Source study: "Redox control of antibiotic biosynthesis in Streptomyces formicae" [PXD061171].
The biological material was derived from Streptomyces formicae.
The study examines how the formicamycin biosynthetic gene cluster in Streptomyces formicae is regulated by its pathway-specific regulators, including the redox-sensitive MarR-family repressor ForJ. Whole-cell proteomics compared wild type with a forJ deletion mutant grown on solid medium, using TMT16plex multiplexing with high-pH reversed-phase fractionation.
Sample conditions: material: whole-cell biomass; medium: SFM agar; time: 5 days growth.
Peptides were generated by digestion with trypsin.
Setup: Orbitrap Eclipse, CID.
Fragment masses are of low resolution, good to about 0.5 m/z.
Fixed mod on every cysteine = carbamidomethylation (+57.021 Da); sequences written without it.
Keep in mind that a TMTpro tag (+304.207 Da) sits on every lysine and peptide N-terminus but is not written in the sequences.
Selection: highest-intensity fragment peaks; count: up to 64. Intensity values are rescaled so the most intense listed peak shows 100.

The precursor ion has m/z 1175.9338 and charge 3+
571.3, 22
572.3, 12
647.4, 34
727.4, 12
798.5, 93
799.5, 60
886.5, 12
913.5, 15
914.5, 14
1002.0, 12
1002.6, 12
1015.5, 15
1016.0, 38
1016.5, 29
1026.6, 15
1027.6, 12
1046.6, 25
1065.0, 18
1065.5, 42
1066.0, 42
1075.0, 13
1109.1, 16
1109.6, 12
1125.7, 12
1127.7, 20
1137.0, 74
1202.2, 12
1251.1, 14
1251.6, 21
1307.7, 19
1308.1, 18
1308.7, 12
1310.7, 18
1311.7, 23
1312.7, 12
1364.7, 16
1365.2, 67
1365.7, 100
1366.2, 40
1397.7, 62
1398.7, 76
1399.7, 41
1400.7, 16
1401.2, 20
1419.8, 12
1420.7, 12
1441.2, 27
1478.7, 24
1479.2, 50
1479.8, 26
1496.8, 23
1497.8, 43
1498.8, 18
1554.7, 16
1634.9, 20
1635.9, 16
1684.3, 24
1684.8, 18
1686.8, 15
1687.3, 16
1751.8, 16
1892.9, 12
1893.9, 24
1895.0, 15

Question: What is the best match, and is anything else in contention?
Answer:
* DNLPAACFLLSEDAAHVSGQVLDARPPAWT, probability 0.99

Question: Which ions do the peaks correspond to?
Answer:
571.3  y5
647.4  b3
727.4  y6
798.5  y7
799.5  y7 13C
886.5  b6
913.5  y8
1015.5  b16++
1026.6  y9
1027.6  y9 13C
1046.6  b7
1065.5  b17++
1125.7  y10
1137.0  b19++
1251.1  b21++
1307.7  b22++
1310.7  y12
1311.7  y24-H2O++
1365.2  b23++
1397.7  y13
1419.8  b10
1420.7  b10 13C
1479.8  y14-NH3
1496.8  y14
1892.9  b15

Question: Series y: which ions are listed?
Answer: y5, y6, y7, y8, y9, y10, y12, y13 and y14.